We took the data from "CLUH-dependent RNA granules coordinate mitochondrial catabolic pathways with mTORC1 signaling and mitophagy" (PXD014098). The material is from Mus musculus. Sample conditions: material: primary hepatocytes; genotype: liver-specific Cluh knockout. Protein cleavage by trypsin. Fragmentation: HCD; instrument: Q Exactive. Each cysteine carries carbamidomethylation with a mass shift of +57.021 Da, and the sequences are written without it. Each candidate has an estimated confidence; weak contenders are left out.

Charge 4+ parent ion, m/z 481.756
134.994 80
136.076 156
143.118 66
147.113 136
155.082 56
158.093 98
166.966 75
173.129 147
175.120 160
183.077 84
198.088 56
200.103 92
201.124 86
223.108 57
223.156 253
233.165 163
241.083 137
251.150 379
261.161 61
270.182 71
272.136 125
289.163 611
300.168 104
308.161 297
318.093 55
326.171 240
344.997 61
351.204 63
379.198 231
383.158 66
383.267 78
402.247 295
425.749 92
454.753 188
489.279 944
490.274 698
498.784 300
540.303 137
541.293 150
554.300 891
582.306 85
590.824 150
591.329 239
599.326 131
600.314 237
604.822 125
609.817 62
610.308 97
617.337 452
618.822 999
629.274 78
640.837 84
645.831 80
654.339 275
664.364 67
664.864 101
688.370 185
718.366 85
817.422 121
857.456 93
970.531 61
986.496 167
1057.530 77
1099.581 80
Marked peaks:
175.12: y1 +R
289.16: y3 +GG
402.25: y4 +L
489.28: y5 +S
617.34: y6 +Q
688.37: y7 +A
817.42: y8 +E
251.15: b2 +HL
454.75: b8²⁺
490.27: b9²⁺ +A
554.30: b10²⁺ +Q
618.82: b11²⁺ +E
654.34: b12²⁺ +A
718.37: b13²⁺ +Q
158.09: y1-NH3
272.14: y3-NH3
599.33: y6-H2O
600.31: y6-NH3
300.17: y6-H2O²⁺
609.82: b11-H2O²⁺
610.31: b11-NH3²⁺
645.83: b12-NH3²⁺
223.16: a2
173.13: internal SL-CO
200.10: internal AQ
201.12: internal SL
Candidates:
1) HLDTLRATAQEAQSLGGR [very strong, 99%]
Calculated monoisotopic mass: 1922.9922 Da
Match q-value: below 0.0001
Species: Mus musculus
Precursor neutral mass: 1922.995 Da
Residues whose order the peaks leave open: H1-L2, D3-T8